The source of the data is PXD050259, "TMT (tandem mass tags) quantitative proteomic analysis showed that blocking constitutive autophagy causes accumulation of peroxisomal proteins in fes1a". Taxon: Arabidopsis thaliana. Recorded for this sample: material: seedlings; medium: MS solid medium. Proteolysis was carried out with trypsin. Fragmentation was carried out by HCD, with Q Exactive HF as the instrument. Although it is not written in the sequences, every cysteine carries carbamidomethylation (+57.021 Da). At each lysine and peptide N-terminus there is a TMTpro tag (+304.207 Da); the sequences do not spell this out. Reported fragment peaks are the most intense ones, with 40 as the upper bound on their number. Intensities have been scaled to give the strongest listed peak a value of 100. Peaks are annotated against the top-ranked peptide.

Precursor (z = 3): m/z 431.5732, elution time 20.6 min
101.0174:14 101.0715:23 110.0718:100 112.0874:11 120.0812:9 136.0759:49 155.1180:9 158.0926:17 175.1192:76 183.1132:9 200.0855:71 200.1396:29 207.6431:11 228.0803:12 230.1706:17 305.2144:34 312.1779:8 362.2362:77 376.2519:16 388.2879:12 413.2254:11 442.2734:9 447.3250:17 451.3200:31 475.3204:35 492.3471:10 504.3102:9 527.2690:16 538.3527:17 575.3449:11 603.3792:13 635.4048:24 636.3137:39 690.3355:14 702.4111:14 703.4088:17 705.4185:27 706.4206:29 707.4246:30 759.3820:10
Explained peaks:
175.1192  y1
312.1779  y2
413.2254  y3
527.2690  y4
690.3355  y5
362.2362  b1
475.3204  b2
603.3792  b3
158.0926  y1-NH3
447.3250  a2
101.0715  Q immonium
110.0718  H immonium
112.0874  R-NH3 immonium
136.0759  Y immonium
305.2144  tag ion
Best hit: GIQYNTHR, 0.99
PTMs: only the fixed ones | Molecular formula: C50[13C]7H90N16[15N]2O16 | Calculated monoisotopic mass: 1291.6958 Da | Share of listed intensity explained: 51% | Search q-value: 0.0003 | Observed mass: 1291.698 Da | Order not fixed by the main ion series: none